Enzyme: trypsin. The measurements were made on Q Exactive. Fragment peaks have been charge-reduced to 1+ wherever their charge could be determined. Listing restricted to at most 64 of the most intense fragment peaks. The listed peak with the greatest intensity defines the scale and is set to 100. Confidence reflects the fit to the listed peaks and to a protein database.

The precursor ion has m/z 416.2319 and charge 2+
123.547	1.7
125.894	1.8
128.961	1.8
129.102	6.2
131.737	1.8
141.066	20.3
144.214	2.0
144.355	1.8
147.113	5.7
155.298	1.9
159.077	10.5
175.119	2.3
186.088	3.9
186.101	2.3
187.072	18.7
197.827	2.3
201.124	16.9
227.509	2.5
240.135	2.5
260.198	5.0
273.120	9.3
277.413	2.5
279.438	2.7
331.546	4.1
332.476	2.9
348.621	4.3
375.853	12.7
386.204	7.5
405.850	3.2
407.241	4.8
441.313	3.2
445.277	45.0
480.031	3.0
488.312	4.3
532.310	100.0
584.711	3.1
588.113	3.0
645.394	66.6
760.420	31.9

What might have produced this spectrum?
ADLSGQLK (firm)

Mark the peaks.
532.310 y5; 645.394 y6; 445.277 y4; 760.420 y7; 187.072 b2; 201.124 int(LS); 159.077 a2; 273.120 int(SGQ); 386.204 int(LSGQ); 129.102 y1-H2O; 147.113 y1; 260.198 y2; 186.088 int(GQ)

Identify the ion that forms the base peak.
m/z 532.310 is assigned as y5, that is, the last 5 residues (SGQLK), charge 1+.

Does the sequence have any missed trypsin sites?
Missed sites: 0.